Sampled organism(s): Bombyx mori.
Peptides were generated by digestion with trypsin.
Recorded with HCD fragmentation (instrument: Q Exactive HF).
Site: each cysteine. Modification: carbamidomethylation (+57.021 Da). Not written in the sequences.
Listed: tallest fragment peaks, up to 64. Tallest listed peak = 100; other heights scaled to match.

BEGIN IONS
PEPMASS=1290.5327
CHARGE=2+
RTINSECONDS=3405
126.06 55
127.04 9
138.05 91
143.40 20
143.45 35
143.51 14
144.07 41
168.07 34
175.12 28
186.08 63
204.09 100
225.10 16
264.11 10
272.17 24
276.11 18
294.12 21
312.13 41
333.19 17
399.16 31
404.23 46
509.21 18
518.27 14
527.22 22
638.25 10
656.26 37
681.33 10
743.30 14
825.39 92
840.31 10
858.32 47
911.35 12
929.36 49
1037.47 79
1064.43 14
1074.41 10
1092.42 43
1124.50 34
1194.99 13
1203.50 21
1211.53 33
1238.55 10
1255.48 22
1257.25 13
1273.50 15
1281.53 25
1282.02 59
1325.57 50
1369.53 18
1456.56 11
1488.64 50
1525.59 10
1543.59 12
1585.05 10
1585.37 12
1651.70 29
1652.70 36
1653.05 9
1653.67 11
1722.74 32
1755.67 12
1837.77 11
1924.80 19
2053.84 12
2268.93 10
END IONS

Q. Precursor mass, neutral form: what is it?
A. 2579.051 Da [(m/z − 1.00728) × 2].

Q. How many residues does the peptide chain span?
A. Number of residues: 24.

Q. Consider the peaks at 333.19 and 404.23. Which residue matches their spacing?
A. Observed difference: 71.04. Matching residue: alanine (A). Residue mass: 71.04.

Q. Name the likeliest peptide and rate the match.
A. SSHSQESDAYYNSSPDGSYNAGTR
Certainty: high, 99%
Other candidates: none

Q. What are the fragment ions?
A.
175.12 → y1
225.10 → int SH
294.12 → b3-18
312.13 → b3
333.19 → y3
399.16 → b4
404.23 → y4
509.21 → b5-18
518.27 → y5
527.22 → b5
638.25 → b6-18
656.26 → b6
681.33 → y6
743.30 → b7
825.39 → y8
840.31 → b8-18
858.32 → b8
911.35 → b9-18
929.36 → b9
1037.47 → y10
1064.43 → a10
1074.41 → b10-18
1092.42 → b10
1124.50 → y11
1194.99 → y22-17(2+)
1203.50 → y22(2+)
1211.53 → y12
1255.48 → b11
1281.53 → precursor-18(2+)
1282.02 → precursor-17(2+)
1325.57 → y13
1369.53 → b12
1456.56 → b13
1488.64 → y14
1525.59 → b14-18
1543.59 → b14
1651.70 → y15
1652.70 → y15 M+1
1722.74 → y16
1755.67 → b16
1837.77 → y17
1924.80 → y18
2053.84 → y19
2268.93 → y21

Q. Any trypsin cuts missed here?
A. Zero missed sites.

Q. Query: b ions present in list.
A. b3, b4, b5, b6, b7, b8, b9, b10, b11, b12, b13, b14 and b16.

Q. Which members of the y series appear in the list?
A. y1, y3, y4, y5, y6, y8, y10, y11, y12, y13, y14, y15, y16, y17, y18, y19, y21 and y22.